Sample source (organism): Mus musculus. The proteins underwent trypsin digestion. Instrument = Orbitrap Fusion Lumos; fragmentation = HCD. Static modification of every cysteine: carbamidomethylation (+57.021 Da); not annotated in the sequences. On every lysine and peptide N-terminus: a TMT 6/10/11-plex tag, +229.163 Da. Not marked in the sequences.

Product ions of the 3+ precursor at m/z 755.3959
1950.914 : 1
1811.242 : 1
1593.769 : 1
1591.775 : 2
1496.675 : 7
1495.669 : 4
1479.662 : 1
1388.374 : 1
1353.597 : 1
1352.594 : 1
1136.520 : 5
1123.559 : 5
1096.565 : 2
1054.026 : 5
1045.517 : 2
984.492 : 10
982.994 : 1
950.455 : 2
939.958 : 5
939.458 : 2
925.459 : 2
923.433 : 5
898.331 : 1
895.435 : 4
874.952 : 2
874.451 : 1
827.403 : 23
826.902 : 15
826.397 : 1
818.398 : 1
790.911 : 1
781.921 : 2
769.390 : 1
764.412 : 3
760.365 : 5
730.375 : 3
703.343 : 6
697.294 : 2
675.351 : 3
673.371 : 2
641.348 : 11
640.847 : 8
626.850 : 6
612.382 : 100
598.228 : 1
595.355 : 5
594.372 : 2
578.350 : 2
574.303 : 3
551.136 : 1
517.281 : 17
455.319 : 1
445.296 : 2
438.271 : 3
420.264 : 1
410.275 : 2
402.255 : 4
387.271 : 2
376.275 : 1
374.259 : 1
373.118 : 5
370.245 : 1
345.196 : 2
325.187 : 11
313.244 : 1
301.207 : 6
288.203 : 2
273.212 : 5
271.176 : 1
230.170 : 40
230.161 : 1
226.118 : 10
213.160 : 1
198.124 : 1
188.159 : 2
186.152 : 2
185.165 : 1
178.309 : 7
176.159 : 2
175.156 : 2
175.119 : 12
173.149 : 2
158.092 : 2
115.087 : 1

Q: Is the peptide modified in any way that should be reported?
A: No.

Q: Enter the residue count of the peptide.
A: Its length is 16 residues.

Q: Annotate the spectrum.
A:
mz,ion
158.09,y1-NH3
175.12,y1
185.17,int(VI-CO)
198.12,int(PQ-CO)
213.16,int(VI)
226.12,int(PQ)
230.17,cleaved tag
271.18,y2-NH3
273.21,a1
288.20,y2
301.21,b1
325.19,int(PQV)
370.25,y3-NH3
373.12,int(PCD)
374.26,a2
387.27,y3
402.26,b2
438.27,int(PQVI)
455.32,int(KP)
517.28,b3
574.30,b4
578.35,int(GYK)
595.36,y5-NH3
598.23,int(PCDPQ)
612.38,y5
640.85,b8²⁺
641.35,b8²⁺ iso1
675.35,a5
697.29,int(PCDPQV)
703.34,b5
730.38,int(KPCD)
760.37,b6
769.39,b10²⁺
826.90,b11²⁺
827.40,b11²⁺ iso1
874.45,y13²⁺
874.95,y13²⁺ iso1
895.44,a7
923.43,b7
939.46,b13²⁺
984.49,y8

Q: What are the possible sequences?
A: ATDGEGYKPCDPQVIR - 99%